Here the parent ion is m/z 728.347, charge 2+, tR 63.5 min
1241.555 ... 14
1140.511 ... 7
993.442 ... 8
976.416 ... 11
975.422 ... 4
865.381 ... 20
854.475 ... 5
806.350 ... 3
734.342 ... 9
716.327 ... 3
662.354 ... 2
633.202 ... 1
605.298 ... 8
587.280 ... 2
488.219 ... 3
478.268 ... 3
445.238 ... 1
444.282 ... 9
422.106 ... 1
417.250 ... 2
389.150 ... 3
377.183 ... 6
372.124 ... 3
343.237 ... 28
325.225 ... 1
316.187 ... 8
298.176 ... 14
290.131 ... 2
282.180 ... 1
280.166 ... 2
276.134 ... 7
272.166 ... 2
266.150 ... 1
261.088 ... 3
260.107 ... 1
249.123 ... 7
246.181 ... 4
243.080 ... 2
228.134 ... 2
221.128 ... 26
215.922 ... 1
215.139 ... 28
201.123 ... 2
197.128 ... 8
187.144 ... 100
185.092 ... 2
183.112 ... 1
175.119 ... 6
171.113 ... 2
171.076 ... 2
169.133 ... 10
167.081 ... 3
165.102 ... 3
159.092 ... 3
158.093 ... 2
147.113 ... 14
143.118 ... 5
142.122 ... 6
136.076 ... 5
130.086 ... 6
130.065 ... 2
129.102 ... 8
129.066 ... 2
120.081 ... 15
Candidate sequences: unidentified
Measured neutral mass: 1454.679 Da

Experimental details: Origin (species): Mus musculus. Recorded for this sample: material: prostate; treatment: untreated; time: 8 weeks. Protease for the digest: trypsin. Which instrument and fragmentation? Q Exactive and HCD.